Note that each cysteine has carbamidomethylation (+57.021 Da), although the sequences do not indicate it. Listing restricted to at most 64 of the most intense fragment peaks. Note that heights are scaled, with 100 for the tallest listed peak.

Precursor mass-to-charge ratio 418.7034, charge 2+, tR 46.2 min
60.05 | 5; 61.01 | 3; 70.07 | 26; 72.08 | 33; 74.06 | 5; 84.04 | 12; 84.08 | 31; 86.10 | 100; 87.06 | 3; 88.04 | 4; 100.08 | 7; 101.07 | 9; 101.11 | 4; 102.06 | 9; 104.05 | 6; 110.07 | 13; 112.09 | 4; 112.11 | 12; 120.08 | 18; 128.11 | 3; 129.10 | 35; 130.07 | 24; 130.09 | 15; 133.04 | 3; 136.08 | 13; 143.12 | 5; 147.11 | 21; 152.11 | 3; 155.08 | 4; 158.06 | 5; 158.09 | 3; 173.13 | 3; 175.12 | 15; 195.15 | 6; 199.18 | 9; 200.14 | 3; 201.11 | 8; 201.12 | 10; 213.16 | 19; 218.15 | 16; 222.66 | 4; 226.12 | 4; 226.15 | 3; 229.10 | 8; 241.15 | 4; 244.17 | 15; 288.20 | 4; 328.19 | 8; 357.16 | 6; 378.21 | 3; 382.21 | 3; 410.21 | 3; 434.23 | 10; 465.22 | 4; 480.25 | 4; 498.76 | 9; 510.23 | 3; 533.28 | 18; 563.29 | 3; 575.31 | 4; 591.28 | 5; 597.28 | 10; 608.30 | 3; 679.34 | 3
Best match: [Delta:H(2)C(2)]-MAQFDAK - 0.90
Modified residues: an acetaldehyde adduct on the N-terminus
Calculated mass: 835.3898 Da
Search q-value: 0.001
Neutral mass: 835.392 Da
Order not shown by the fragments: F4-D5
Annotated peaks: 129.10 is y1-H2O; 84.08 is imm(K-NH3); 130.07 is a1; 147.11 is y1; 120.08 is imm(F); 218.15 is y2; 130.09 is y1-NH3; 84.04 is imm(Q-NH3); 201.12 is y2-NH3; 101.07 is imm(Q); 229.10 is b2; 201.11 is a2; 104.05 is imm(M); 357.16 is b3; 158.06 is b1; 591.28 is y5-NH3; 88.04 is imm(D); 480.25 is y4; 101.11 is imm(K); 679.34 is y6; 608.30 is y5; 200.14 is y2-H2O

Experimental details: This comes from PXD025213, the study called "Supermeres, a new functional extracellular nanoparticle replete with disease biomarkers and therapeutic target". The sample derives from Homo sapiens. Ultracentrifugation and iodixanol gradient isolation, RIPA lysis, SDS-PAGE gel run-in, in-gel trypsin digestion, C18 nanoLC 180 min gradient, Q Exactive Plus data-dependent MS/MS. The enzyme used for digestion was trypsin. Instrument and fragmentation method: Q Exactive Plus, HCD.